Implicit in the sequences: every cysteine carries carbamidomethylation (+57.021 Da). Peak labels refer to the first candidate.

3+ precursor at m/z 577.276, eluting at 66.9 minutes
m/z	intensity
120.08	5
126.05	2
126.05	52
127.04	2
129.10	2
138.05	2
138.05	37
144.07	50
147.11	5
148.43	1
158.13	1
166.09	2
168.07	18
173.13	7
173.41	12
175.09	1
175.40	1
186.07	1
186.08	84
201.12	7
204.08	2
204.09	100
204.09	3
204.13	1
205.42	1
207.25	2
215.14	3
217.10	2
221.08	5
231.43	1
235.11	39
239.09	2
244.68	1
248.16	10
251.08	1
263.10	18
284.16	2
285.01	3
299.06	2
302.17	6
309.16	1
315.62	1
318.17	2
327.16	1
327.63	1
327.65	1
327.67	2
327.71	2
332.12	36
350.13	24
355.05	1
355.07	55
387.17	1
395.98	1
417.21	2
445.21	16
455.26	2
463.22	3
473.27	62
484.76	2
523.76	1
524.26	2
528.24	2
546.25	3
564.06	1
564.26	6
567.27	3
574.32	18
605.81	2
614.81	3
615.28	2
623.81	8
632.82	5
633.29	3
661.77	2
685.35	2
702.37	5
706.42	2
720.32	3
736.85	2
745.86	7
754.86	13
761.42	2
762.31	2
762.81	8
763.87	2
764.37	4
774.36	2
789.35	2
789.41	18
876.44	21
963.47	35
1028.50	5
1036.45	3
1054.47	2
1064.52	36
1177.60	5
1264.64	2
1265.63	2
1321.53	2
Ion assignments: 147.11 -> y1 +K | 248.16 -> y2 +T | 473.27 -> y5 +PGA | 574.32 -> y6 +T | 702.37 -> y7 +Q | 789.41 -> y8 +S | 876.44 -> y9 +S | 963.47 -> y10 +S | 1064.52 -> y11 +T | 1177.60 -> y12 +L | 1264.64 -> y13 +S | 632.82 -> y13^2+ | 263.10 -> b2 +DF | 350.13 -> b3 +S | 463.22 -> b4 +L | 564.26 -> b5 +T | 1054.47 -> b10 | 129.10 -> y1-H2O | 302.17 -> y3-NH3 | 455.26 -> y5-H2O | 685.35 -> y7-NH3 | 523.76 -> y11-H2O^2+ | 623.81 -> y13-H2O^2+ | 332.12 -> b3-H2O | 445.21 -> b4-H2O | 546.25 -> b5-H2O | 633.29 -> b6-H2O | 720.32 -> b7-H2O | 1036.45 -> b10-H2O | 235.11 -> a2 | 138.05 -> HexNAc fragment oxonium | 144.07 -> HexNAc fragment oxonium | 168.07 -> HexNAc-2H2O oxonium | 186.08 -> HexNAc-H2O oxonium | 204.09 -> HexNAc oxonium | 763.87 -> Y0^2+ | 173.13 -> int(SL-CO) | 201.12 -> int(SL) | 215.14 -> int(LT) | 309.16 -> int(QTP-H2O) | 327.16 -> int(QTP) | 120.08 -> imm(F) | 764.37 -> Y0^2+ iso1 | 1265.63 -> y13 iso1
Interpretation: DFSLTSSSQTPGATK and O-linked sugar of composition HexNAc1 (+203.079 Da), position not fixed by the fragments
P(correct): 90%
Lower-ranked matches: nothing close
Neutral mass: 1728.806 Da

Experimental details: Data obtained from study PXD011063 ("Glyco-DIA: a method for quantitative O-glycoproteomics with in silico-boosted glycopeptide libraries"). Sample organism: Homo sapiens. The peptides come from proteins digested with trypsin. Which instrument and fragmentation? Orbitrap Fusion and HCD.